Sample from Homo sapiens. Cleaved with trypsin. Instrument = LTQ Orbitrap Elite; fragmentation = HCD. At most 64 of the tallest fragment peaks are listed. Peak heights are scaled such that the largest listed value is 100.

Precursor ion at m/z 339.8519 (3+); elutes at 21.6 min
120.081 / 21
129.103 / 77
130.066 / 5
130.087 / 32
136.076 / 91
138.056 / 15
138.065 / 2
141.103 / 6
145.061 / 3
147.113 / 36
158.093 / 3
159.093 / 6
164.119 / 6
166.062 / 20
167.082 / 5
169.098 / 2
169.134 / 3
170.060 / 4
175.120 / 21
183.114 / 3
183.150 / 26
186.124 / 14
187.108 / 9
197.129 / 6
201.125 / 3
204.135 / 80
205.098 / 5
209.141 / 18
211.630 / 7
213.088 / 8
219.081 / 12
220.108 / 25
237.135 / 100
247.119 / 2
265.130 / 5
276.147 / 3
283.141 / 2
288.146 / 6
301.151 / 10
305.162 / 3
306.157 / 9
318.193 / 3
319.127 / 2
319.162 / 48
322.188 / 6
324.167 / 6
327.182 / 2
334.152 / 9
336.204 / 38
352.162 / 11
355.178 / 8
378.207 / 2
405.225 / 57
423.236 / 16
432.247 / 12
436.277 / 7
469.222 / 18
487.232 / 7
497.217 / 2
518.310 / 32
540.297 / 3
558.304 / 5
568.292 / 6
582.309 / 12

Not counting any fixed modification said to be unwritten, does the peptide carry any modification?
None.

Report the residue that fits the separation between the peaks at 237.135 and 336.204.
Between the peaks lies a gap of 99.069, matching valine (V), for which the residue mass is 99.068.

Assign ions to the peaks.
129.10,y1-H2O
130.09,y1-NH3
136.08,imm Y
147.11,y1
186.12,y2-H2O
187.11,y2-NH3
204.14,y2
209.14,a2
237.14,b2
301.15,y3-H2O
306.16,HVS-H2O internal
318.19,b3-H2O
319.16,y3
324.17,HVS internal
336.20,b3
405.23,b4-H2O
423.24,b4
432.25,y4
487.23,HVSY internal
568.29,b5-H2O

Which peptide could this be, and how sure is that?
VHVSYLDGK (0.99)

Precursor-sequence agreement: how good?
The m/z calculates to 339.8503, so the error is +4.7 ppm.